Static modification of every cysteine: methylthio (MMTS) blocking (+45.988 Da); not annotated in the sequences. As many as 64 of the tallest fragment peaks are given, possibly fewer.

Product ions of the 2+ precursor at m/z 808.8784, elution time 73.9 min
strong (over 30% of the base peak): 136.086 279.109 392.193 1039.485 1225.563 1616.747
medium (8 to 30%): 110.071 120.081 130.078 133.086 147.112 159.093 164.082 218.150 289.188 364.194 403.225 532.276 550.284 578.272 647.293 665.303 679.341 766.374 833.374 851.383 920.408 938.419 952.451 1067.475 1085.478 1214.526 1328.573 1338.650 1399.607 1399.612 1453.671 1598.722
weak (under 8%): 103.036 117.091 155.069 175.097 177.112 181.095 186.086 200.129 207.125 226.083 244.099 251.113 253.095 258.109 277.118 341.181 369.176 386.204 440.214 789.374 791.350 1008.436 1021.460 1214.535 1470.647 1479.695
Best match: (+26)-HDIWSWSFENAAK [85%]
Calculated mass: 1615.7419 Da | Mass error: +0.2 ppm | Backbone bonds with an ion: 12 of 12 | Observed mass: 1615.742 Da | Residues whose order the peaks leave open: none
Peaks accounted for:
- 110.071: imm(H)
- 120.081: imm(F)
- 136.086: a1
- 147.112: y1
- 159.093: imm(W)
- 164.082: b1
- 186.086: internal NA
- 218.150: y2
- 251.113: a2
- 277.118: internal FE
- 279.109: b2
- 289.188: y3
- 364.194: a3
- 386.204: y4-NH3
- 392.193: b3
- 532.276: y5
- 578.272: b4
- 647.293: b5-H2O
- 665.303: b5
- 679.341: y6
- 766.374: y7
- 833.374: b6-H2O
- 851.383: b6
- 920.408: b7-H2O
- 938.419: b7
- 952.451: y8
- 1039.485: y9
- 1067.475: b8-H2O
- 1085.478: b8
- 1214.526: b9
- 1225.563: y10
- 1328.573: b10
- 1338.650: y11
- 1399.607: b11
- 1453.671: y12
- 1470.647: b12
- 1616.747: precursor

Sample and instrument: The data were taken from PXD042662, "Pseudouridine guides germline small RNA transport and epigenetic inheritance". The material is from Arabidopsis thaliana. Digestion protease: trypsin. Source instrument: Orbitrap Exploris 480.